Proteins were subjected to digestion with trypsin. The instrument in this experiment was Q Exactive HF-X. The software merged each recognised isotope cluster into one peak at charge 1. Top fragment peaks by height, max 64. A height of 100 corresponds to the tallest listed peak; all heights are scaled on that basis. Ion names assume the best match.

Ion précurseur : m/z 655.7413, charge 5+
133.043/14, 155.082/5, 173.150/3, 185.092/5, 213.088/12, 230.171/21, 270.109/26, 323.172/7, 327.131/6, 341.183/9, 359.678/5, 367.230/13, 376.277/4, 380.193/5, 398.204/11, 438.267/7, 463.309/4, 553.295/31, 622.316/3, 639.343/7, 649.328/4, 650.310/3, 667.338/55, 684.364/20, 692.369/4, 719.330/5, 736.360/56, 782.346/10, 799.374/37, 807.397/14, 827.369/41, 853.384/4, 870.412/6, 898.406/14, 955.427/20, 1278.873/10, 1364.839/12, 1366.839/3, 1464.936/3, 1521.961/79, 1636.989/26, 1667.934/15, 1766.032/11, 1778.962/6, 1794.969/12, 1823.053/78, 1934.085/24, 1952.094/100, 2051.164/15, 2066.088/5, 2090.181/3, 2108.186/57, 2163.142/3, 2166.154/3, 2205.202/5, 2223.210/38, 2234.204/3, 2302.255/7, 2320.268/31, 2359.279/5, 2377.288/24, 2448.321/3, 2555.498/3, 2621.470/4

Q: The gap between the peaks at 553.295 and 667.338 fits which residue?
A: The spacing comes out at 114.043. That corresponds to asparagine (N), residue mass 114.043.

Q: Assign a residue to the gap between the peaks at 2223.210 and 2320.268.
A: The difference is 97.058, which corresponds to proline (P), residue mass 97.053.

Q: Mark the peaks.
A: y1 at 376.28, y2 at 463.31, y5 at 1278.87, y7 at 1464.94, y8 at 1521.96, y9 at 1636.99, y10 at 1766.03, y11 at 1823.05, y12 at 1952.09, y13 at 2051.16, y14 at 2108.19, y15 at 2223.21, y16 at 2320.27, y17 at 2377.29, y18 at 2448.32, b1 at 367.23, b2 at 438.27, b3 at 553.30, b4 at 667.34, b5 at 827.37, b6 at 898.41, b7 at 955.43, y12-H2O at 1934.09, y14-H2O at 2090.18, y15-H2O at 2205.20, y16-H2O at 2302.26, y17-H2O at 2359.28, b4-H2O at 649.33, b4-NH3 at 650.31, a4 at 639.34, a5 at 799.37, a6 at 870.41, int. GP at 155.08, int. PD-CO at 185.09, int. PD at 213.09, int. GPD at 270.11, int. GPDG at 327.13, imm(C(cam)) at 133.04, whole tag at 230.17

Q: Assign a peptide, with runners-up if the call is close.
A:
#1 [+229.1629]-HADNC[+57.0215]AGPDGVEGEN[+0.9840]GGETK[+229.1629]K[+229.1629]SK[+229.1629] - firm, 99%

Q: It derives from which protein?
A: Transcriptional repressor CTCF (CTCF, P49711), residues 573 to 595.